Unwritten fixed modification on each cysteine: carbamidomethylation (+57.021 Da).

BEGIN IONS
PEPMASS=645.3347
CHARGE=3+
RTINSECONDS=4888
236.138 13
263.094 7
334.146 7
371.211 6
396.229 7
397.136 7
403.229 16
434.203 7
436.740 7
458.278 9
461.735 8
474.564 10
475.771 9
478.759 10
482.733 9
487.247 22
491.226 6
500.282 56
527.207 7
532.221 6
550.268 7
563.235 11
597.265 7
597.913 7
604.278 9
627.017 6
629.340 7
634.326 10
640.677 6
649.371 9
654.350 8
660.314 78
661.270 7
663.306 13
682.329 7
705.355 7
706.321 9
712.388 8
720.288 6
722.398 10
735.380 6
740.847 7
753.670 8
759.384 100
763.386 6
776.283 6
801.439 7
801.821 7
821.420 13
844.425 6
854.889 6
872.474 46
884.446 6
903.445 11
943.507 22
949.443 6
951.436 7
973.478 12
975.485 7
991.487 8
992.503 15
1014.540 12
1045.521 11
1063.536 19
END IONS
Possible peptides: {"LLEMFGAGTAAIVCPVER": "very likely, 90%"}
Formula: C85H140N22O25S2 | Calculated mass: 1932.9801 Da | Share of listed intensity explained: 45% | Bonds covered: 8 of 17 | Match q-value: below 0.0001
What each peak is: 403.23 y3, 436.74 y7²⁺, 500.28 y4, 634.33 b5, 660.31 y5, 759.38 y6, 872.47 y7, 943.51 y8, 973.48 b10-H2O, 991.49 b10, 1014.54 y9

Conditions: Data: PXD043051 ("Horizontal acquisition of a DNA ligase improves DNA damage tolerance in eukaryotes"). Sample origin: Adineta vaga. Recorded for this sample: material: whole animal soluble protein extract. Proteolysis was carried out with trypsin. Note that the instrument was timsTOF Pro.